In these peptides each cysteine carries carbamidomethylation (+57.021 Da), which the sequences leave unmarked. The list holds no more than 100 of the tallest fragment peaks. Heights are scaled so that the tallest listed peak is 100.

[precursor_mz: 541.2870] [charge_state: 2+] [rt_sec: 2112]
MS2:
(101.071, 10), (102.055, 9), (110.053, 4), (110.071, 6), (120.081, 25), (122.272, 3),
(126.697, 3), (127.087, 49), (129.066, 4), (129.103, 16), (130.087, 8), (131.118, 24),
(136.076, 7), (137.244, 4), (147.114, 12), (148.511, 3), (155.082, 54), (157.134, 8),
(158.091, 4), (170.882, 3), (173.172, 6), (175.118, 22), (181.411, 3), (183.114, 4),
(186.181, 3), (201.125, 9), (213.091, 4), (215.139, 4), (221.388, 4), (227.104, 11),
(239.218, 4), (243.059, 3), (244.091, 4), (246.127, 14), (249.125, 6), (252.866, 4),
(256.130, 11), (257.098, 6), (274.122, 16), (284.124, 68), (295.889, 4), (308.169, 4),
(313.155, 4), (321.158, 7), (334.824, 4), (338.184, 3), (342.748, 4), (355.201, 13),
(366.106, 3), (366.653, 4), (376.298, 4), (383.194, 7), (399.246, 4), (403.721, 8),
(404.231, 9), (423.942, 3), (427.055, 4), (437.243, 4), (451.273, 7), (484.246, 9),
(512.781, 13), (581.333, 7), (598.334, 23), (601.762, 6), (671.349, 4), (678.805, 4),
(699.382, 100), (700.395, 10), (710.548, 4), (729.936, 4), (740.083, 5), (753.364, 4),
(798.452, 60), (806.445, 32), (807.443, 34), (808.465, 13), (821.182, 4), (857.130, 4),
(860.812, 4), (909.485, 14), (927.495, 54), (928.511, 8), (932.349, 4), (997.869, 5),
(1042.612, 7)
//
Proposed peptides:
1. GPEVTFIYR	confident, 99%
Chemical formula: C51H76N12O14 | Intensity explained: 59% | Bond coverage: 8 of 8 | Protein match: Polycystin-1 (PKD1, P98161) | Residues: 1428-1436 | Protein's organism: Homo sapiens | Residues whose order the peaks leave open: none
Peak assignments: y1 (175.12) | y2 (338.18) | y3 (451.27) | y4 (598.33) | y5 (699.38) | y6 (798.45) | y7 (927.50) | y8²⁺ (512.78) | b2 (155.08) | b3 (284.12) | b4 (383.19) | b5 (484.25) | y1-NH3 (158.09) | y2-NH3 (321.16) | y7-H2O (909.49) | a2 (127.09) | a3 (256.13) | a4 (355.20) | int. VT-H2O (183.11) | int. VT (201.13) | int. PE (227.10) | int. TF (249.13) | E immonium (102.06) | F immonium (120.08) | Y immonium (136.08)

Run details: Species: Homo sapiens. Proteolysis was carried out with trypsin. Fragmentation | HCD.